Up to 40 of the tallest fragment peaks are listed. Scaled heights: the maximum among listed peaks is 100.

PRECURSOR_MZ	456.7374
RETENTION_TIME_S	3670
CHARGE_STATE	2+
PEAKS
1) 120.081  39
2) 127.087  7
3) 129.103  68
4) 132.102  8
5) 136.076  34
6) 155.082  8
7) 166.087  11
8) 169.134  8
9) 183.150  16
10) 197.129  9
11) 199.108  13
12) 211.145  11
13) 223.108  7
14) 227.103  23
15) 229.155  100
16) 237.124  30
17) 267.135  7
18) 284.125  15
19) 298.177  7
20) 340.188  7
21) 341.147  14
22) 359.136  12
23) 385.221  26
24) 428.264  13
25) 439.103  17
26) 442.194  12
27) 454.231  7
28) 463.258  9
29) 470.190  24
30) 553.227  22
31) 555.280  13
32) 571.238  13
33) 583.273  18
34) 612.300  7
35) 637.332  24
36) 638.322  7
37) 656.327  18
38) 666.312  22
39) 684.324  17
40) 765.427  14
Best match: LPEGGETPL (highly likely, 85%) or LPEGGETPI (less likely, 15%)
These differ only by I and L, which have the same mass.
Modified residues: none
Chemical formula: C40H65N9O15
Precursor mass error: +0.3 ppm
Explained peaks for the leading candidate:
| m/z | ion |
|---|---|
| 132.102 | y1 |
| 183.150 | a2 |
| 211.145 | b2 |
| 229.155 | y2 |
| 284.125 | PEG internal |
| 340.188 | b3 |
| 341.147 | PEGG internal |
| 454.231 | b5 |
| 470.190 | PEGGE internal |
| 555.280 | y6-H2O |
| 571.238 | PEGGET internal |
| 583.273 | b6 |
| 656.327 | a7 |
| 666.312 | b7-H2O |
| 684.324 | b7 |

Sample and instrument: This sample is of Homo sapiens origin. Recorded for this sample: material: lung tumor tissue; clinical group: non-small cell lung carcinoma; extract: MHC class I immunoprecipitation (W6/32), eluted peptides. Digestion enzyme: none used. The instrument used was orbitrap.